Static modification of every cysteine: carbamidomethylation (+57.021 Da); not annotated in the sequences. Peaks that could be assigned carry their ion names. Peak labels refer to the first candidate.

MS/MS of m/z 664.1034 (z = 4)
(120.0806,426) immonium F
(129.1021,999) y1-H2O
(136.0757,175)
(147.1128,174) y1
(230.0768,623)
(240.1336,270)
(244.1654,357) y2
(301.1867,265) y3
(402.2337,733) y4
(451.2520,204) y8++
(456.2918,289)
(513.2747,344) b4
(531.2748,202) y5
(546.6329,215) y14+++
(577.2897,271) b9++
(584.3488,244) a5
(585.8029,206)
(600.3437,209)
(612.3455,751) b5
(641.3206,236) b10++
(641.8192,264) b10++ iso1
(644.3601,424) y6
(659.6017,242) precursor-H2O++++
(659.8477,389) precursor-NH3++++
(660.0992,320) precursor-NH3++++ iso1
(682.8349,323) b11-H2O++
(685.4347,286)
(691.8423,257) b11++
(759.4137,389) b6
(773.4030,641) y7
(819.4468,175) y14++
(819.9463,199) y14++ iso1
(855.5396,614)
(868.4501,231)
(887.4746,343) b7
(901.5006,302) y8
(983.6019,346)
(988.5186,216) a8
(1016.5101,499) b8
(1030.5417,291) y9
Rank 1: LRENVFQEHQTLKEKELETGPK 99%
PTMs: none
Explained intensity: 77%
Bond coverage: 17 of 21
Neutral mass: 2652.384 Da

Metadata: Biological source: Homo sapiens. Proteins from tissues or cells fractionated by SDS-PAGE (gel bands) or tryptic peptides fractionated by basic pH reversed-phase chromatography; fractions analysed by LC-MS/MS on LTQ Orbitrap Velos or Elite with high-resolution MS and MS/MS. Sample conditions: clinical group: histologically normal; time: fetal; material: testis; extract: basic reversed-phase peptide fractionation; method: basic reversed-phase fractionation, LTQ Orbitrap Elite; fraction: 22. The peptides result from digestion with trypsin. Fragmentation by HCD.